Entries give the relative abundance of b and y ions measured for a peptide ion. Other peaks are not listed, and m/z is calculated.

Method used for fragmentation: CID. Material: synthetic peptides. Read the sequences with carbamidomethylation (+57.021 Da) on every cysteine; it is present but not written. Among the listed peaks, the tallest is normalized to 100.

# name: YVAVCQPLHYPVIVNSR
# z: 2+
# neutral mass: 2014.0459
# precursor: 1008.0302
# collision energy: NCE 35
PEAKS
334.176 | 5 [b3]; 376.194 | 4 [y3]; 433.245 | 3 [b4]
474.269 | 1 [y8^2+]; 475.262 | 9 [y4]; 542.799 | 1 [y9^2+]
588.346 | 8 [y5]; 593.275 | 2 [b5]; 599.341 | 1 [y10^2+]
616.300 | 1 [b10^2+]; 647.867 | 6 [y11^2+]; 664.826 | 1 [b11^2+]
687.415 | 2 [y6]; 711.896 | 1 [y12^2+]; 714.361 | 1 [b12^2+]
721.334 | 5 [b6]; 784.468 | 96 [y7]; 791.912 | 20 [y13^2+]
818.387 | 1 [b7]; 820.437 | 1 [b14^2+]; 841.446 | 22 [y14^2+]
877.458 | 43 [b15^2+]; 920.974 | 1 [b16^2+]; 931.471 | 7 [b8]
947.531 | 67 [y8]; 1068.530 | 34 [b9]; 1084.590 | 37 [y9]
1197.674 | 7 [y10]; 1231.593 | 51 [b10]; 1294.727 | 100 [y11]
1328.646 | 1 [b11]; 1422.785 | 12 [y12]; 1427.714 | 6 [b12]
1540.798 | 10 [b13]; 1582.816 | 16 [y13]; 1639.866 | 7 [b14]
1681.884 | 1 [y14]; 1752.921 | 2 [y15]; 1753.909 | 3 [b15]
1840.941 | 1 [b16]

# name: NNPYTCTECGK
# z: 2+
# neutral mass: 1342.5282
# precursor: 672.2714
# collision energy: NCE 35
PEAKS
204.134 | 1 [y2]; 229.093 | 14 [b2]; 326.146 | 2 [b3]
364.165 | 8 [y3]; 489.209 | 5 [b4]; 493.208 | 5 [y4]
558.228 | 95 [y9^2+]; 590.257 | 4 [b5]; 594.255 | 6 [y5]
615.250 | 13 [y10^2+]; 750.288 | 1 [b6]; 754.286 | 16 [y6]
851.335 | 1 [b7]; 855.333 | 23 [y7]; 980.378 | 2 [b8]
1018.397 | 8 [y8]; 1115.450 | 100 [y9]; 1140.408 | 2 [b9]
1197.430 | 1 [b10]

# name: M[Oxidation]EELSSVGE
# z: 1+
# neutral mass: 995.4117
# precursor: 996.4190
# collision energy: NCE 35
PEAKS
304.150 | 2 [y3]; 391.182 | 2 [y4]; 406.128 | 18 [b3]
478.214 | 1 [y5]; 519.212 | 26 [b4]; 591.298 | 12 [y6]
606.244 | 25 [b5]; 693.276 | 14 [b6]; 720.341 | 5 [y7]
792.344 | 100 [b7]; 849.366 | 19 [b8]; 849.384 | 19 [y8]

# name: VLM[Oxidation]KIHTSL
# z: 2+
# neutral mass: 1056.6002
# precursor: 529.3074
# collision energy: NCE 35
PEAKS
213.160 | 23 [b2]; 219.134 | 10 [y2]; 229.124 | 2 [y4^2+]
301.191 | 1 [b5^2+]; 320.182 | 10 [y3]; 349.713 | 1 [y6^2+]
360.195 | 15 [b3]; 369.720 | 3 [b6^2+]; 420.244 | 31 [b7^2+]
423.231 | 48 [y7^2+]; 457.241 | 23 [y4]; 463.760 | 100 [b8^2+]
479.773 | 58 [y8^2+]; 488.290 | 48 [b4]; 570.325 | 8 [y5]
601.374 | 15 [b5]; 698.420 | 30 [y6]; 738.433 | 33 [b6]
839.481 | 13 [b7]; 845.455 | 51 [y7]; 926.513 | 7 [b8]
958.539 | 1 [y8]

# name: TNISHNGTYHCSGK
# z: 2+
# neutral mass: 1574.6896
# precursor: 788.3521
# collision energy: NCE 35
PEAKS
291.166 | 26 [y3]; 329.182 | 21 [b3]; 416.214 | 19 [b4]
451.197 | 53 [y4]; 494.728 | 12 [b9^2+]; 553.273 | 15 [b5]
580.749 | 17 [y10^2+]; 588.256 | 45 [y5]; 624.265 | 39 [y11^2+]
643.273 | 34 [b11^2+]; 667.316 | 80 [b6]; 680.807 | 62 [y12^2+]
715.299 | 12 [b13^2+]; 724.337 | 100 [b7]; 737.828 | 27 [y13^2+]
825.385 | 16 [b8]; 909.388 | 24 [y8]; 988.448 | 41 [b9]
1023.431 | 69 [y9]; 1160.490 | 51 [y10]; 1247.522 | 55 [y11]
1285.538 | 46 [b11]; 1429.591 | 13 [b13]